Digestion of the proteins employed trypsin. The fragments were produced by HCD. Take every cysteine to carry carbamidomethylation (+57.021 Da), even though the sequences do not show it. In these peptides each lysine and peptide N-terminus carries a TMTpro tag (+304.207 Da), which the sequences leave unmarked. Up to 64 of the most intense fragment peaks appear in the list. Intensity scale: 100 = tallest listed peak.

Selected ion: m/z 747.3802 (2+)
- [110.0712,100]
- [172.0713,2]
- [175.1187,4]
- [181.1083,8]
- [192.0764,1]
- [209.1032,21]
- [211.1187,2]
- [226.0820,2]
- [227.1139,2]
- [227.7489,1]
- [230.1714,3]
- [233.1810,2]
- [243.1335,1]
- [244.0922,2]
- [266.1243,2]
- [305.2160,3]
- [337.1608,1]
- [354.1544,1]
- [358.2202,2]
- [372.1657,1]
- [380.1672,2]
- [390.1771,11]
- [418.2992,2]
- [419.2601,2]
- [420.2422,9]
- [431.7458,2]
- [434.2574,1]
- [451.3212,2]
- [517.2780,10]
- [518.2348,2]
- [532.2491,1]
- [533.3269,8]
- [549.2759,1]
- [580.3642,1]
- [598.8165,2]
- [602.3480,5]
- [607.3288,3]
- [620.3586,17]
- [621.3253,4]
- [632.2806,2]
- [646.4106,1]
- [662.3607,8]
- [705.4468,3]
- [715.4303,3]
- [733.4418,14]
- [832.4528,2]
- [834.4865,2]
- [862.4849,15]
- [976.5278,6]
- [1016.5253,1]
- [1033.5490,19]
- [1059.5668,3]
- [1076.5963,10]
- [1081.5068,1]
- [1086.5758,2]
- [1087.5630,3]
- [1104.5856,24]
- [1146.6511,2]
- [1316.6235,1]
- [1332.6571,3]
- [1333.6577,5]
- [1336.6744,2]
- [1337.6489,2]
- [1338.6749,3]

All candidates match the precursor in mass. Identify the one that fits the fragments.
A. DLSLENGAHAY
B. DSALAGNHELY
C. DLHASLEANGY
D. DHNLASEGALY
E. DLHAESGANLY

A, that is, DLSLENGAHAY.

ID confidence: very strong
Peak identities: Imm-H = 110.0712, b8 = 1104.5856, internal AH = 209.1032, b7 = 1033.5490, b3 = 620.3586, b5 = 862.4849, b4 = 733.4418, y3 = 390.1771, a8 = 1076.5963, b1 = 420.2422, internal AH-CO = 181.1083, b2 = 533.3269, b6 = 976.5278, b3-H2O = 602.3480, b9^2+ = 621.3253, cleaved tag = 305.2160, b8-NH3 = 1087.5630, a4 = 705.4468, b4-H2O = 715.4303, internal EN-H2O = 226.0820, a5 = 834.4865, b8-H2O = 1086.5758, y6 = 632.2806, internal NG = 172.0713, internal GAH = 266.1243, y5 = 518.2348, internal EN = 244.0922, internal NGAH = 380.1672, y3-H2O = 372.1657, internal GAHA = 337.1608, b7-NH3 = 1016.5253, internal LE = 243.1335